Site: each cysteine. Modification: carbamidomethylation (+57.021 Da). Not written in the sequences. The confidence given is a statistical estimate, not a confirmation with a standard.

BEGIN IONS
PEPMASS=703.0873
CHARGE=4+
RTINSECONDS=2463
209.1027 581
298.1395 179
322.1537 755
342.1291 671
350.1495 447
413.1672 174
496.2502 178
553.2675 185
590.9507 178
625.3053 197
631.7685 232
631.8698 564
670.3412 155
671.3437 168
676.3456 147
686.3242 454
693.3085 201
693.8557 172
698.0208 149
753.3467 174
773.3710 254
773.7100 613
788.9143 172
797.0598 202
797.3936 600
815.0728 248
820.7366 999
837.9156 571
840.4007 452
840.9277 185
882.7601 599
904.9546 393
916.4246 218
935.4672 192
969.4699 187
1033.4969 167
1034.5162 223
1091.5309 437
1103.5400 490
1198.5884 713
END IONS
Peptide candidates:
- YWAAHDKEEAANRVQVTSQEYSAR: probable
Theoretical neutral mass: 2808.3216 Da
Precursor mass error: -0.5 ppm
Intensity explained: 44%
Residues whose order the peaks leave open: H5-D6, E9-T17, Y21-R24
Ion assignments: a2 at 322.15, b2 at 350.15, y4 at 496.25, y5 at 625.31, b18³⁺ at 686.32, y6 at 753.35, y20³⁺ at 773.37, y20³⁺ M+1 at 773.71, y21³⁺ at 797.06, y22³⁺ at 820.74, y7 at 840.40, y23³⁺ at 882.76, y16²⁺ at 904.95, y17²⁺ at 969.47, y18²⁺ at 1033.50

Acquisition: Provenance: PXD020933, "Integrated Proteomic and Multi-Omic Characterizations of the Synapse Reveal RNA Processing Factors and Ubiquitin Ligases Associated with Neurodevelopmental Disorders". Species in the dataset: Homo sapiens and Mus musculus. The study maps the composition of the excitatory synapse by proteomics of postsynaptic density (PSD) preparations from human iPSC-derived induced neurons and third-trimester fetal human cortex. It also maps the interactors of the neurodevelopmental disorder proteins CUL3 and DDX3X by immunoprecipitation from adult mouse cortex, with IgG as control. Recorded for this sample: material: fetal cortex; time: third trimester; extract: postsynaptic density fraction. The digesting enzyme was trypsin. Mass spectrometer: Q Exactive. Fragmentation method: HCD.